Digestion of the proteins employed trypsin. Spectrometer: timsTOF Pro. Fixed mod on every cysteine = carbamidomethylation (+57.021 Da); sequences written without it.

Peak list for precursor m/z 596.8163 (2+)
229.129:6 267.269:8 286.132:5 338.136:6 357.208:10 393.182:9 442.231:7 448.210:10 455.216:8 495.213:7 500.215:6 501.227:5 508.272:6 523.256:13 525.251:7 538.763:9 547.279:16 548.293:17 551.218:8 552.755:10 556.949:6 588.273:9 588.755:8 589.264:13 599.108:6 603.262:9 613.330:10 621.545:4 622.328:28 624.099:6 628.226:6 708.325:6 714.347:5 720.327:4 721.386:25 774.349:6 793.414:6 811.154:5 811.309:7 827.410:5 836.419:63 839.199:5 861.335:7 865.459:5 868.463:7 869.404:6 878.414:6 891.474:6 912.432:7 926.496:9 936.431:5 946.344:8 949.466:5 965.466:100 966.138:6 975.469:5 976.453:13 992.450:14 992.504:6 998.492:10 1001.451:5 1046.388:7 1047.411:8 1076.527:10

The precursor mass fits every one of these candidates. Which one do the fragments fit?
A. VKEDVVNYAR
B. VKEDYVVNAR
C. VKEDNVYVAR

A, that is, VKEDVVNYAR.

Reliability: 99%
Peak labels:
| m/z | ion |
|---|---|
| 523.256 | y4 |
| 622.328 | y5 |
| 721.386 | y6 |
| 836.419 | y7 |
| 965.466 | y8 |
| 547.279 | y9++ |
| 357.208 | b3 |
| 229.129 | y2-NH3 |
| 1076.527 | y9-NH3 |
| 538.763 | y9-NH3++ |
| 455.216 | b4-NH3 |